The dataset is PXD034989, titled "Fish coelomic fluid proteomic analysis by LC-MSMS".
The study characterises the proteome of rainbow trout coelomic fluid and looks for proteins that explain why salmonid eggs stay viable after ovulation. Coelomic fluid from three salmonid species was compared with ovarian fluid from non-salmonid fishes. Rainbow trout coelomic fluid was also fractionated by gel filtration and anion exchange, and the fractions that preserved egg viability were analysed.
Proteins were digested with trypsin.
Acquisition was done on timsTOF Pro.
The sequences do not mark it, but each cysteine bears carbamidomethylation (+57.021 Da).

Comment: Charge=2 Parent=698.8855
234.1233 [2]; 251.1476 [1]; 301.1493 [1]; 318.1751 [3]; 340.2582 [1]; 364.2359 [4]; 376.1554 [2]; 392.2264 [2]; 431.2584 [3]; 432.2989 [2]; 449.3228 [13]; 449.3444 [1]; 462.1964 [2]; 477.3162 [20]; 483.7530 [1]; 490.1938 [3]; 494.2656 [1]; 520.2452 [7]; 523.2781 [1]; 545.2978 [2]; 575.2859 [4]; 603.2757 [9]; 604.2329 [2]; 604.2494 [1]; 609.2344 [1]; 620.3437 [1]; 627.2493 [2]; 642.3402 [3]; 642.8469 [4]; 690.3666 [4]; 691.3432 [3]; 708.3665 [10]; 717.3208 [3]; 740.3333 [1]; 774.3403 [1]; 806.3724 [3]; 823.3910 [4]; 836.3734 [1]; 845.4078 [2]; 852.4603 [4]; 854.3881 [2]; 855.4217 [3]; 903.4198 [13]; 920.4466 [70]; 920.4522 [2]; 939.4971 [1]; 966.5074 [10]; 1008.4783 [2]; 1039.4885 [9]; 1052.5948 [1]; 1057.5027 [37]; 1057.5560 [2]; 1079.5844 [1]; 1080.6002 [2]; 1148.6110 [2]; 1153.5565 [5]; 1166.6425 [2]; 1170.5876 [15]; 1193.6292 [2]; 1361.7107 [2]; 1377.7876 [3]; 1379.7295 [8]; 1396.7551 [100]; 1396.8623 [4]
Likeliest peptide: IILHPDYNINGK - 99%
Modifications: none
Chemical formula: C64H101N17O18
Precursor error: +3.9 ppm
Backbone bonds with an ion: 10 of 11
Stretches of unproven order: G11-K12
Ion assignments:
* 1396.7551 = p
* 920.4466 = y(8)
* 1057.5027 = y(9)
* 477.3162 = b(4)
* 1170.5876 = y(10)
* 903.4198 = y(8)-NH3
* 449.3228 = a(4)
* 966.5074 = b(8)
* 708.3665 = y(6)
* 1039.4885 = y(9)-H2O
* 603.2757 = int. PDYNI
* 520.2452 = y(9)-H2O++
* 1153.5565 = y(10)-NH3
* 823.3910 = y(7)
* 852.4603 = b(7)
* 690.3666 = p-NH3++
* 642.8469 = y(11)++ isotope
* 364.2359 = int. ILH
* 642.3402 = y(11)++
* 318.1751 = y(3)
* 490.1938 = int. PDYN
* 717.3208 = int. PDYNIN
* 431.2584 = y(4)
* 691.3432 = y(6)-NH3
* 806.3724 = y(7)-NH3
* 545.2978 = y(5)
* 1193.6292 = b(10)
* 483.7530 = b(8)++
* 1079.5844 = b(9)
* 301.1493 = y(3)-NH3
* 340.2582 = b(3)
* 251.1476 = int. LH